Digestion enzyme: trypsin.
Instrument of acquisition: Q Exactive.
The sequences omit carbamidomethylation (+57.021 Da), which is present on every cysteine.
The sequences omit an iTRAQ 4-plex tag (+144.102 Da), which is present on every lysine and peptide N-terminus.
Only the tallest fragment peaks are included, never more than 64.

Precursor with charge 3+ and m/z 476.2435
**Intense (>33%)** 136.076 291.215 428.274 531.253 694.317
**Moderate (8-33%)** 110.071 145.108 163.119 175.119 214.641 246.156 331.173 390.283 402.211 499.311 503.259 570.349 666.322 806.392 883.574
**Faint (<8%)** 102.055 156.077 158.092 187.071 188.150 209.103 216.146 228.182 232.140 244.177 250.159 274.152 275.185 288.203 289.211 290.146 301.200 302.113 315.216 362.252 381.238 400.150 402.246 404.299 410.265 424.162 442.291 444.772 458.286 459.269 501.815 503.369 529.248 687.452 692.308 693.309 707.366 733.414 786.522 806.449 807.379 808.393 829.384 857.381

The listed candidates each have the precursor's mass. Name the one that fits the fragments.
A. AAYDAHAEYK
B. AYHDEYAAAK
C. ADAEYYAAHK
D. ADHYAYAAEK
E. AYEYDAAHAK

The answer is C. Totals of matched b and y ions: 2 for A, 3 for B, 13 for C, 3 for D and 7 for E.

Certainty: confident, 99%
Fragment matches: 102.055 [imm E] | 110.071 [imm H] | 136.076 [imm Y] | 145.108 [intact tag] | 187.071 [internal DA] | 188.150 [a1] | 209.103 [internal AH] | 214.641 [y2++] | 216.146 [b1] | 250.159 [y3++] | 291.215 [y1] | 331.173 [b2] | 402.211 [b3] | 410.265 [y2-H2O] | 428.274 [y2] | 499.311 [y3] | 503.259 [a4] | 531.253 [b4] | 570.349 [y4] | 666.322 [a5] | 694.317 [b5] | 733.414 [y5] | 829.384 [a6] | 857.381 [b6]